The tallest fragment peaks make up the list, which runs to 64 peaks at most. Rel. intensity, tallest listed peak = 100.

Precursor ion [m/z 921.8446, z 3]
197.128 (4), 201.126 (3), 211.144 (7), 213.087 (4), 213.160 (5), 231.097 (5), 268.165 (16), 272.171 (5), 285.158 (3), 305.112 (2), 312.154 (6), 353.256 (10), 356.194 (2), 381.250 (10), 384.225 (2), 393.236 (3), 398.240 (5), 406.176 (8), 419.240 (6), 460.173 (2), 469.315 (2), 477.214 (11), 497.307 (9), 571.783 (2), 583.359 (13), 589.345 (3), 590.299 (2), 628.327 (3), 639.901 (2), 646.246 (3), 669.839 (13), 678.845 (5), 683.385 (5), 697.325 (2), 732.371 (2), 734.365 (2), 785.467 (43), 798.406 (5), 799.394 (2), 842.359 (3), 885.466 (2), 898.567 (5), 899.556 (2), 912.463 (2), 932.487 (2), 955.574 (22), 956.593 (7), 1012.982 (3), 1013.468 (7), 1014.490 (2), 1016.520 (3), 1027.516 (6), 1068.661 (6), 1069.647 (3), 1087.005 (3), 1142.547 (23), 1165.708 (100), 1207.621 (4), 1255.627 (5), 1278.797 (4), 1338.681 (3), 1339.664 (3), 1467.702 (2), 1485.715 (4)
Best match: IVGQVWDSAADITEIPIGLPVAVFPR, 99%
Mods: none
Elemental formula: C129H203N31O36
Theoretical neutral mass: 2762.5007 Da
Mass error: +4.1 ppm
Share of listed intensity explained: 72%
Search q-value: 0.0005
Taxon: Psylliodes chrysocephalus
Order not fixed by the main ion series: I1-V2, G3-Q4, S8-A10, T13-E14, G18-L19, P20-V21, A22-V23, P25-R26
Annotation: 272.171 -> y2, 419.240 -> y3, 589.345 -> y5, 785.467 -> y7, 393.236 -> y7++, 955.574 -> y9, 1068.661 -> y10, 1165.708 -> y11, 583.359 -> y11++, 1278.797 -> y12, 639.901 -> y12++, 213.160 -> b2, 398.240 -> b4, 497.307 -> b5, 683.385 -> b6, 798.406 -> b7, 1027.516 -> b10, 1142.547 -> b11, 1255.627 -> b12, 1485.715 -> b14, 1338.681 -> b13-H2O, 1339.664 -> b13-NH3, 1467.702 -> b14-H2O, 469.315 -> a5, 197.128 -> int PV, 211.144 -> int IP, 213.087 -> int TE-H2O, 231.097 -> int TE, 268.165 -> int PIG, 285.158 -> int VGQ, 381.250 -> int IPIG, 384.225 -> int VGQV

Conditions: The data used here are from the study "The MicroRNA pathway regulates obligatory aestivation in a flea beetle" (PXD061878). Organism(s): Psylliodes chrysocephalus. Sample conditions: material: whole body, adult females (pool of 4). Proteolysis was carried out with trypsin. The peptide ions were fragmented by HCD; the mass spectrometer was Q Exactive.